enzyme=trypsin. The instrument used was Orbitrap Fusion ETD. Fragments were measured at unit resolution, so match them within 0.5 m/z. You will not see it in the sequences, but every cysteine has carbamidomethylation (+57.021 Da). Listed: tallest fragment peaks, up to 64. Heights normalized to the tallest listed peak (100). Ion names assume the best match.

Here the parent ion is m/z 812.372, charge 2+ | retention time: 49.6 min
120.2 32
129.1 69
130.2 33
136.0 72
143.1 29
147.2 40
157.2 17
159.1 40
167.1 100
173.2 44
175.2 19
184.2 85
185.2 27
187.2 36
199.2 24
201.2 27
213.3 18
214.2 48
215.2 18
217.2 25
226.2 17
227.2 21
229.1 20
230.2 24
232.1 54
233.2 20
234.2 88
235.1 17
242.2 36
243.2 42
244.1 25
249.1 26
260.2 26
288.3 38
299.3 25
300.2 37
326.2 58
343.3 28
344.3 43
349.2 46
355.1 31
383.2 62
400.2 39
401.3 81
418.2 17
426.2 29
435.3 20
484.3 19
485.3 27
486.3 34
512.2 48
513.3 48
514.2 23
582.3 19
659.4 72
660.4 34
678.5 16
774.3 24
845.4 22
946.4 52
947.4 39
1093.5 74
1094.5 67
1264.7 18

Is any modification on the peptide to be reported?
Modifications to report: none.

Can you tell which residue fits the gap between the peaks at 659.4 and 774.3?
Taking the difference yields 114.9, in agreement with aspartate (D), residue mass 115.0.

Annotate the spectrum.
[(120.2, "imm F"), (129.1, "y1-H2O+"), (136.0, "imm Y"), (147.2, "y1+"), (217.2, "y2-NH3+"), (232.1, "a2+"), (234.2, "y2+"), (242.2, "b2-H2O+"), (260.2, "b2+"), (343.3, "b3-H2O+"), (349.2, "y3+"), (400.2, "b4-H2O+"), (418.2, "b4+"), (512.2, "y4+"), (513.3, "b5-H2O+"), (659.4, "y5+"), (660.4, "y5+ 13C"), (678.5, "b6+"), (774.3, "y6+"), (845.4, "y7+"), (946.4, "y8+"), (947.4, "y8+ 13C"), (1093.5, "y9+")]

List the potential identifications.
QMTGIFTADFYDSK (prob. 99%)

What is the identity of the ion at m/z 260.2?
It is b2+ at m/z 260.2: the first 2 residues (QM), charge 1+.